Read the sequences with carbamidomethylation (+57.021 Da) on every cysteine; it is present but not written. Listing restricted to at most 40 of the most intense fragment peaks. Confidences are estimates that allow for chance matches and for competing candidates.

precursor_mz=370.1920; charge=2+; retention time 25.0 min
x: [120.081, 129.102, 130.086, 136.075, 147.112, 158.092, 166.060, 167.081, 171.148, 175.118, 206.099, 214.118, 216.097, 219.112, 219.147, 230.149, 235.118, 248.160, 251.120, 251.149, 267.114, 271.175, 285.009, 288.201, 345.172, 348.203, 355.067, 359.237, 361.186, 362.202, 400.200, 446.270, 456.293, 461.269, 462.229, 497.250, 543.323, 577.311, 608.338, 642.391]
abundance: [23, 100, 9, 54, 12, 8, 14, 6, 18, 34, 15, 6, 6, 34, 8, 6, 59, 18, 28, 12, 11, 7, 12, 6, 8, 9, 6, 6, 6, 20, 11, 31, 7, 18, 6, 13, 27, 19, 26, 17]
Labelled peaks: y1+ (147.112); y2+ (248.160); y5+ (461.269); y6+ (608.338); y1-H2O+ (129.102); y1-NH3+ (130.086); y2-H2O+ (230.149); a2+ (251.120); precursor-H2O++ (361.186); F immonium (120.081)
Call: MFAAATK [strong]
Modifications: none; Elemental formula: C33H54N8O9S; Error: -5.4 ppm; Backbone bonds with an ion: 4 of 6; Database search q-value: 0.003; Protein: Pejvakin (Pjvk, Q0ZLH2); Residues: 1-7; Protein's organism: Mus musculus; Precursor neutral mass: 738.369 Da

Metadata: Species: Mus musculus. Peptides were generated by digestion with trypsin. The instrument was Q Exactive HF, and the fragmentation method was HCD.